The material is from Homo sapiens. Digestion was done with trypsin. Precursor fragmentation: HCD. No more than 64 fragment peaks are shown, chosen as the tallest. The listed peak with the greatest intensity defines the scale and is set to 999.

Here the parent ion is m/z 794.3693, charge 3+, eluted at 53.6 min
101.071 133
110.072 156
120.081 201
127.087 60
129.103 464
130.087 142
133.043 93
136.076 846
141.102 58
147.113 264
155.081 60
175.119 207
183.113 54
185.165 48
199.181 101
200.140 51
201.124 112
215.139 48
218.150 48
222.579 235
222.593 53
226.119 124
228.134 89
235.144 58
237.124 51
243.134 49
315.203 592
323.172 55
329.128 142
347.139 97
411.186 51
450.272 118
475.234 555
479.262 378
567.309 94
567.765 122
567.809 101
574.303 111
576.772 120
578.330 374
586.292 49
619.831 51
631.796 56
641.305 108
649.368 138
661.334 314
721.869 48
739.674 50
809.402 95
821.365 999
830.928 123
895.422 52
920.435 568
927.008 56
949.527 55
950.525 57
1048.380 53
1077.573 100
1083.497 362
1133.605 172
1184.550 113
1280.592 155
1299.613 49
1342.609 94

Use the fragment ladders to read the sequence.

With m/z 794.3693 and charge 3+, the precursor has a neutral mass of 2380.086 Da.

Here is the y series, read from the C-terminus and starting from water plus a proton (19.018):
y1 147.113: +128.095 = K
y2 218.150: +71.037 = A
y3 315.203: +97.053 = P
y4 475.234: +160.031 = C(+57.02)
y5 574.303: +99.069 = V
y6 661.334: +87.031 = S
y7 821.365: +160.031 = C(+57.02)
y8 920.435: +99.070 = V
y9 1083.497: +163.062 = Y
y10 1184.550: +101.053 = T
y12 1342.609: +158.059 = possibly A + S, or G + T
Remainder from the last y ion to MH+: 1038.48 = a gap that this step does not resolve

b series, reading in from the N-terminus, initial value a proton (1.007):
b? 226.119: +225.112 = possibly P + Q
b? 323.172: +97.053 = P
b? 479.262: +156.090 = possibly R, or G + V
b? 578.330: +99.068 = V
b? 649.368: +71.038 = A
b? 809.402: +160.034 = C(+57.02)

Joining the ladders at b 809.402 and y 1342.609: 230.09 = possibly E + T, or M + V

Sequence with mass gaps: [225.112]P[156.090]VAC[Carbamidomethyl][230.09][158.059]TYVC[Carbamidomethyl]SVC[Carbamidomethyl]PAK.

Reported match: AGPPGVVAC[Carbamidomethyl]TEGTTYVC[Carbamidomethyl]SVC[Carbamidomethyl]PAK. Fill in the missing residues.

225.112 Da is AGP, whose residues add up to 225.111.
156.090 Da is GV, whose residues add up to 156.090.
230.09 Da is TE, whose residues add up to 230.090.
158.059 Da is GT, whose residues add up to 158.069.
Whole peptide: calculated 2380.086 Da, measured 2380.086.

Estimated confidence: 99%
Fragment ions: 147.113 = y1 +K; 218.150 = y2 +A; 315.203 = y3 +P; 475.234 = y4 +C[Carbamidomethyl]; 574.303 = y5 +V; 661.334 = y6 +S; 821.365 = y7 +C[Carbamidomethyl]; 411.186 = y7²⁺; 920.435 = y8 +V; 1083.497 = y9 +Y; 1184.550 = y10 +T; 1342.609 = y12 +GT; 226.119 = b3 +AGP; 323.172 = b4 +P; 479.262 = b6 +GV; 578.330 = b7 +V; 649.368 = b8 +A; 809.402 = b9 +C[Carbamidomethyl]; 129.103 = y1-H2O; 130.087 = y1-NH3; 200.140 = y2-H2O; 201.124 = y2-NH3; 1280.592 = b14-H2O; 101.071 = a2; 127.087 = internal GP-CO; 155.081 = internal GP; 329.128 = internal C[Carbamidomethyl]PA; 347.139 = internal VC[Carbamidomethyl]S; 450.272 = internal PPGVV; 133.043 = Imm-C(cam); 136.076 = Imm-Y